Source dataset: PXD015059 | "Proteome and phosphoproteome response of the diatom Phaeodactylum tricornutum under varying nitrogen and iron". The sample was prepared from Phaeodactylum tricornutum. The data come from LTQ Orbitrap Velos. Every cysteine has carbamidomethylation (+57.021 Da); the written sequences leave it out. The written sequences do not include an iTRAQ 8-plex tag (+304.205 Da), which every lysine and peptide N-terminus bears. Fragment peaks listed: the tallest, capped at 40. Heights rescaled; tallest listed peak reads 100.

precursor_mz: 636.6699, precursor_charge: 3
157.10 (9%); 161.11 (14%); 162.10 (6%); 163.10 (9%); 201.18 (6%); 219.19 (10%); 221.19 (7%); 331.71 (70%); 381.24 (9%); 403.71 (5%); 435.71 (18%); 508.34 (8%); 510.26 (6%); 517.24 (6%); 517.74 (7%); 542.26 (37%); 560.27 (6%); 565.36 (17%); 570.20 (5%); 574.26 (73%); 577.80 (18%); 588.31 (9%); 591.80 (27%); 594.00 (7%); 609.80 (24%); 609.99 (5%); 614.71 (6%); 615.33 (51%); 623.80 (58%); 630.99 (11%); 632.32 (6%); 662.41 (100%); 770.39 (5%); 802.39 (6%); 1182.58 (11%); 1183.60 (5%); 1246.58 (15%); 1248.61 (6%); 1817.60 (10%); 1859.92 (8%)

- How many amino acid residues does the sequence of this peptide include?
  Its length is 11 residues.

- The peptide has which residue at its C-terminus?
  Lysine, written K.

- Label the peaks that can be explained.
  y2 +GK = 508.34, y3 +G = 565.36, y4 +P = 662.41, y4^2 = 331.71, y5^2 +V = 381.24, b4^2 = 435.71, b5^2 +Y = 517.24, b6^2 +N = 574.26, b7 +V = 1246.58, b7^2 = 623.80, b7-64 = 1182.58, prec-64^3 = 615.33, prec-17^3 = 630.99, b5^2+i = 517.74, b7-64+i = 1183.60

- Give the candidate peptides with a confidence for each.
  RM[Oxidation]M[Oxidation]DYNVPGGK
Confidence: 0.99

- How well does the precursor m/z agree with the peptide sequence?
  Calc. m/z 636.6691, error +1.3 ppm.

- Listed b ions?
  b4, b5, b6 and b7.